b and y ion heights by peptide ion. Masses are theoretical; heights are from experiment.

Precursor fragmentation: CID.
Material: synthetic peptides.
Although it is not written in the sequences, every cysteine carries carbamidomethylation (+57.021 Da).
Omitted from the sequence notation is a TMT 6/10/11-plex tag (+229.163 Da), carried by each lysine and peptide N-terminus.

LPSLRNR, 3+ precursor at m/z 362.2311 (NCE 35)
x:175.119, RelativeIntensity:30.0, ion:y1
x:223.135, RelativeIntensity:3.0, ion:y3^2+
x:279.677, RelativeIntensity:13.0, ion:y4^2+
x:289.162, RelativeIntensity:31.0, ion:y2
x:323.193, RelativeIntensity:3.0, ion:y5^2+
x:343.254, RelativeIntensity:100.0, ion:b1
x:371.720, RelativeIntensity:52.0, ion:y6^2+
x:398.766, RelativeIntensity:49.0, ion:b5^2+
x:440.307, RelativeIntensity:4.0, ion:b2
x:445.263, RelativeIntensity:2.0, ion:y3
x:455.787, RelativeIntensity:55.0, ion:b6^2+
x:527.339, RelativeIntensity:60.0, ion:b3
x:640.423, RelativeIntensity:8.0, ion:b4
x:645.379, RelativeIntensity:1.0, ion:y5
x:742.432, RelativeIntensity:4.0, ion:y6

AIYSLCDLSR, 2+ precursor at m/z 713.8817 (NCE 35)
x:262.151, RelativeIntensity:3.0, ion:y2
x:301.207, RelativeIntensity:30.0, ion:b1
x:375.235, RelativeIntensity:60.0, ion:y3
x:414.291, RelativeIntensity:32.0, ion:b2
x:490.262, RelativeIntensity:5.0, ion:y4
x:577.355, RelativeIntensity:25.0, ion:b3
x:650.293, RelativeIntensity:8.0, ion:y5
x:664.387, RelativeIntensity:20.0, ion:b4
x:763.377, RelativeIntensity:8.0, ion:y6
x:777.471, RelativeIntensity:19.0, ion:b5
x:850.409, RelativeIntensity:25.0, ion:y7
x:937.501, RelativeIntensity:11.0, ion:b6
x:1013.472, RelativeIntensity:50.0, ion:y8
x:1052.528, RelativeIntensity:100.0, ion:b7
x:1126.556, RelativeIntensity:33.0, ion:y9
x:1165.612, RelativeIntensity:11.0, ion:b8
x:1252.645, RelativeIntensity:12.0, ion:b9

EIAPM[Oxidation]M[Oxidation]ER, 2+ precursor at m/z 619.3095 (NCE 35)
x:359.213, RelativeIntensity:50.0, ion:b1
x:472.297, RelativeIntensity:100.0, ion:b2
x:543.334, RelativeIntensity:100.0, ion:b3
x:598.232, RelativeIntensity:100.0, ion:y4
x:1063.500, RelativeIntensity:50.0, ion:b7

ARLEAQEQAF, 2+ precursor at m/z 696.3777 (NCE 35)
x:237.123, RelativeIntensity:1.0, ion:y2
x:301.207, RelativeIntensity:2.0, ion:b1
x:365.182, RelativeIntensity:1.0, ion:y3
x:385.740, RelativeIntensity:2.0, ion:b5^2+
x:449.769, RelativeIntensity:7.0, ion:b6^2+
x:457.308, RelativeIntensity:5.0, ion:b2
x:494.225, RelativeIntensity:2.0, ion:y4
x:514.290, RelativeIntensity:29.0, ion:b7^2+
x:570.393, RelativeIntensity:21.0, ion:b3
x:578.320, RelativeIntensity:100.0, ion:b8^2+
x:613.838, RelativeIntensity:89.0, ion:b9^2+
x:622.283, RelativeIntensity:23.0, ion:y5
x:699.435, RelativeIntensity:2.0, ion:b4
x:770.472, RelativeIntensity:4.0, ion:b5
x:898.531, RelativeIntensity:8.0, ion:b6
x:1027.573, RelativeIntensity:9.0, ion:b7
x:1091.548, RelativeIntensity:1.0, ion:y9
x:1155.632, RelativeIntensity:5.0, ion:b8
x:1226.669, RelativeIntensity:1.0, ion:b9

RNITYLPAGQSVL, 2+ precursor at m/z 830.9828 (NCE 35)
x:386.271, RelativeIntensity:2.0, ion:b1
x:495.800, RelativeIntensity:8.0, ion:b6^2+
x:500.314, RelativeIntensity:3.0, ion:b2
x:544.327, RelativeIntensity:5.0, ion:b7^2+
x:579.845, RelativeIntensity:9.0, ion:b8^2+
x:608.356, RelativeIntensity:9.0, ion:b9^2+
x:613.398, RelativeIntensity:6.0, ion:b3
x:671.372, RelativeIntensity:39.0, ion:y7
x:672.385, RelativeIntensity:45.0, ion:b10^2+
x:714.446, RelativeIntensity:6.0, ion:b4
x:715.901, RelativeIntensity:58.0, ion:b11^2+
x:765.435, RelativeIntensity:40.0, ion:b12^2+
x:784.456, RelativeIntensity:12.0, ion:y8
x:877.509, RelativeIntensity:24.0, ion:b5
x:947.520, RelativeIntensity:2.0, ion:y9
x:990.593, RelativeIntensity:100.0, ion:b6
x:1087.646, RelativeIntensity:2.0, ion:b7
x:1158.683, RelativeIntensity:13.0, ion:b8
x:1215.705, RelativeIntensity:7.0, ion:b9
x:1343.763, RelativeIntensity:6.0, ion:b10
x:1430.795, RelativeIntensity:3.0, ion:b11

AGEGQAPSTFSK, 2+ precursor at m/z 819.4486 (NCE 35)
x:301.207, RelativeIntensity:8.0, ion:b1
x:358.229, RelativeIntensity:6.0, ion:b2
x:376.276, RelativeIntensity:12.0, ion:y1
x:463.308, RelativeIntensity:14.0, ion:y2
x:487.271, RelativeIntensity:27.0, ion:b3
x:544.293, RelativeIntensity:12.0, ion:b4
x:610.376, RelativeIntensity:14.0, ion:y3
x:640.838, RelativeIntensity:1.0, ion:y10^2+
x:672.351, RelativeIntensity:57.0, ion:b5
x:711.424, RelativeIntensity:8.0, ion:y4
x:743.389, RelativeIntensity:60.0, ion:b6
x:798.456, RelativeIntensity:14.0, ion:y5
x:840.441, RelativeIntensity:2.0, ion:b7
x:895.509, RelativeIntensity:100.0, ion:y6
x:927.473, RelativeIntensity:5.0, ion:b8
x:966.546, RelativeIntensity:33.0, ion:y7
x:1028.521, RelativeIntensity:7.0, ion:b9
x:1094.604, RelativeIntensity:4.0, ion:y8
x:1151.626, RelativeIntensity:32.0, ion:y9
x:1175.589, RelativeIntensity:7.0, ion:b10
x:1262.621, RelativeIntensity:9.0, ion:b11
x:1280.668, RelativeIntensity:9.0, ion:y10
x:1337.690, RelativeIntensity:14.0, ion:y11

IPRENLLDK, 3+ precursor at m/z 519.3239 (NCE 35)
x:188.642, RelativeIntensity:1.0, ion:y1^2+
x:298.708, RelativeIntensity:8.0, ion:b3^2+
x:343.254, RelativeIntensity:17.0, ion:b1
x:359.239, RelativeIntensity:1.0, ion:y4^2+
x:363.229, RelativeIntensity:6.0, ion:b4^2+
x:376.276, RelativeIntensity:58.0, ion:y1
x:420.250, RelativeIntensity:11.0, ion:b5^2+
x:476.793, RelativeIntensity:8.0, ion:b6^2+
x:491.303, RelativeIntensity:39.0, ion:y2
x:533.335, RelativeIntensity:11.0, ion:b7^2+
x:590.848, RelativeIntensity:100.0, ion:b8^2+
x:604.387, RelativeIntensity:22.0, ion:y3
x:607.359, RelativeIntensity:44.0, ion:y8^2+
x:717.471, RelativeIntensity:5.0, ion:y4
x:831.514, RelativeIntensity:3.0, ion:y5
x:839.494, RelativeIntensity:2.0, ion:b5
x:960.556, RelativeIntensity:2.0, ion:y6

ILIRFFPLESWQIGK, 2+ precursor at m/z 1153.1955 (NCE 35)
x:343.254, RelativeIntensity:8.4, ion:b1
x:376.276, RelativeIntensity:31.3, ion:y1
x:433.297, RelativeIntensity:50.6, ion:y2
x:456.338, RelativeIntensity:16.9, ion:b2
x:546.381, RelativeIntensity:42.2, ion:y3
x:558.860, RelativeIntensity:2.4, ion:b7^2+
x:569.422, RelativeIntensity:15.7, ion:b3
x:595.343, RelativeIntensity:1.2, ion:y8^2+
x:615.402, RelativeIntensity:2.4, ion:b8^2+
x:674.440, RelativeIntensity:22.9, ion:y4
x:679.924, RelativeIntensity:10.8, ion:b9^2+
x:717.403, RelativeIntensity:1.2, ion:y10^2+
x:723.440, RelativeIntensity:6.0, ion:b10^2+
x:725.523, RelativeIntensity:22.9, ion:b4
x:790.937, RelativeIntensity:7.2, ion:y11^2+
x:816.479, RelativeIntensity:15.7, ion:b11^2+
x:860.519, RelativeIntensity:26.5, ion:y5
x:868.988, RelativeIntensity:9.6, ion:y12^2+
x:872.592, RelativeIntensity:16.9, ion:b5
x:880.508, RelativeIntensity:56.6, ion:b12^2+
x:925.530, RelativeIntensity:9.6, ion:y13^2+
x:937.051, RelativeIntensity:10.8, ion:b13^2+
x:947.551, RelativeIntensity:100.0, ion:y6
x:965.561, RelativeIntensity:8.4, ion:b14^2+
x:982.072, RelativeIntensity:15.7, ion:y14^2+
x:1019.660, RelativeIntensity:59.0, ion:b6
x:1076.594, RelativeIntensity:31.3, ion:y7
x:1116.713, RelativeIntensity:18.1, ion:b7
x:1189.678, RelativeIntensity:9.6, ion:y8
x:1229.797, RelativeIntensity:18.1, ion:b8
x:1286.731, RelativeIntensity:92.8, ion:y9
x:1358.840, RelativeIntensity:91.6, ion:b9
x:1433.799, RelativeIntensity:24.1, ion:y10
x:1445.872, RelativeIntensity:15.7, ion:b10
x:1580.867, RelativeIntensity:26.5, ion:y11
x:1631.951, RelativeIntensity:15.7, ion:b11
x:1736.969, RelativeIntensity:4.8, ion:y12
x:1760.010, RelativeIntensity:27.7, ion:b12
x:1850.053, RelativeIntensity:3.6, ion:y13
x:1873.094, RelativeIntensity:30.1, ion:b13
x:1930.115, RelativeIntensity:21.7, ion:b14
x:1963.137, RelativeIntensity:8.4, ion:y14

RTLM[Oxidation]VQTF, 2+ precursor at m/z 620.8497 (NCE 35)
x:267.134, RelativeIntensity:12.0, ion:y2
x:374.223, RelativeIntensity:5.0, ion:b4^2+
x:386.271, RelativeIntensity:7.0, ion:b1
x:395.193, RelativeIntensity:4.0, ion:y3
x:423.757, RelativeIntensity:3.0, ion:b5^2+
x:487.319, RelativeIntensity:3.0, ion:b2
x:487.786, RelativeIntensity:64.0, ion:b6^2+
x:494.261, RelativeIntensity:2.0, ion:y4
x:538.310, RelativeIntensity:100.0, ion:b7^2+
x:600.403, RelativeIntensity:12.0, ion:b3
x:747.438, RelativeIntensity:4.0, ion:b4
x:846.507, RelativeIntensity:9.0, ion:b5
x:855.428, RelativeIntensity:2.0, ion:y7
x:974.565, RelativeIntensity:15.0, ion:b6
x:1075.613, RelativeIntensity:2.0, ion:b7